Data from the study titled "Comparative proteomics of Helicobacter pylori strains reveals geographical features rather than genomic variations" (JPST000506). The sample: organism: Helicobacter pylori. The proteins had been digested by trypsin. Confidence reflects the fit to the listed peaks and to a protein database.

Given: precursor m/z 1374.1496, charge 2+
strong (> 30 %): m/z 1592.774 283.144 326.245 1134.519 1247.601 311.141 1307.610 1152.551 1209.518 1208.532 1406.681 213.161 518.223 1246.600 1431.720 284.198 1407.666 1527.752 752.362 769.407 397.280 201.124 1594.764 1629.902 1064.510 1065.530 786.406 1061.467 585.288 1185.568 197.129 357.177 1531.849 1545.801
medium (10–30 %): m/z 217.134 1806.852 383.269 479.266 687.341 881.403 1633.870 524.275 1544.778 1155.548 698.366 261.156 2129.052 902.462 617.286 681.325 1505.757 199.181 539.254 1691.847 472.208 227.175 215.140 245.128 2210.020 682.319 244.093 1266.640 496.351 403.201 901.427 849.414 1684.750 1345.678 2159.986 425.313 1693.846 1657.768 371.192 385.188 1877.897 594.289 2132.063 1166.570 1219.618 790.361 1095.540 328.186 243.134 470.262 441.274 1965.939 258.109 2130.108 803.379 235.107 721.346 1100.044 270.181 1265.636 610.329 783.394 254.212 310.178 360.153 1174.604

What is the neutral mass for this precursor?
Applying (m/z − 1.00728) × 2 yields 2746.285 Da.

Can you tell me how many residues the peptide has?
It has 23 residues.

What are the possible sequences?
YFIDPFSADVSVVVFC[Carbamidomethyl]DVYDVYK
Match confidence: 0.99

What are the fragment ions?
[(283.144, "a2"), (310.178, "y2"), (311.141, "b2"), (403.201, "internal-PFSA"), (524.275, "y4"), (539.254, "b4"), (687.341, "y5"), (786.406, "y6"), (901.427, "y7"), (1061.467, "y8"), (1155.548, "b10"), (1208.532, "y9"), (1307.610, "y10"), (1406.681, "y11"), (1505.757, "y12"), (1592.774, "y13"), (1691.847, "y14"), (1806.852, "y15"), (1877.897, "y16")]

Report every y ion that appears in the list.
y2, y4, y5, y6, y7, y8, y9, y10, y11, y12, y13, y14, y15 and y16.